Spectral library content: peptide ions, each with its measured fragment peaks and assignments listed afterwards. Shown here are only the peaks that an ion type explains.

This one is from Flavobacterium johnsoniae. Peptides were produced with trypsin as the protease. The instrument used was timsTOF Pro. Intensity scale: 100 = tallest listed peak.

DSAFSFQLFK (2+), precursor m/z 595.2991
256.090 10 <b3-H2O>
403.168 2 <b4-H2O>
490.189 2 <b5-H2O>
528.780 4 <y9-H2O++>
535.318 3 <y4>
637.253 2 <b6-H2O>
682.396 31 <y5>
752.393 7 <y6-NH3>
769.425 100 <y6>
783.337 3 <b7>
896.416 6 <b8>
916.493 46 <y7>
987.531 21 <y8>
P(correct): 99%

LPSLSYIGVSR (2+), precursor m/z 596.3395
298.176 18 <b3>
498.286 11 <b5>
694.383 18 <y6>
781.420 100 <y7>
981.539 44 <y9>
1078.586 78 <y10>
P(correct): 99%

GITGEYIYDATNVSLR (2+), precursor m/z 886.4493
271.172 5 <y2-NH3>
375.234 10 <y3>
430.231 8 <a5>
440.214 14 <b5-H2O>
458.223 11 <b5>
474.297 7 <y4>
588.346 20 <y5>
593.292 8 <a6>
603.285 7 <b6-H2O>
621.288 35 <b6>
657.835 19 <y11++>
689.394 30 <y6>
716.351 9 <b7-H2O>
734.377 32 <b7>
760.431 25 <y7>
875.455 47 <y8>
1020.515 5 <y9-H2O>
1038.524 100 <y9>
1151.606 38 <y10>
1314.672 26 <y11>
P(correct): 99%

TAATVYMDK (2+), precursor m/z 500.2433
244.125 6 <b3>
262.142 13 <y2>
272.159 5 <int ATV>
369.676 7 <y6-H2O++>
393.178 11 <y3>
405.196 10 <y7-H2O++>
410.138 11 <int YMD>
491.234 10 <precursor-H2O++>
491.736 14 <precursor-NH3++>
556.243 6 <y4>
655.304 15 <y5>
756.360 36 <y6>
827.397 100 <y7>
898.431 8 <y8>
P(correct): 99%

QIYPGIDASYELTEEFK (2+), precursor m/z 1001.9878
214.152 3 <a2>
242.150 5 <b2>
383.193 4 <int PGID>
387.202 5 <b3-H2O>
388.191 1 <b3-NH3>
405.213 25 <b3>
423.232 1 <y3>
542.261 6 <b5-NH3>
655.337 5 <b6-NH3>
672.365 4 <b6>
766.390 2 <y6>
787.392 1 <b7>
895.432 1 <y7>
937.955 1 <y16++>
1058.508 2 <y8>
1145.523 2 <y9>
1216.575 3 <y10>
1331.601 5 <y11>
1580.748 2 <b14>
1598.758 40 <y14>
1761.826 25 <y15>
2002.966 100 <precursor>
P(correct): 99%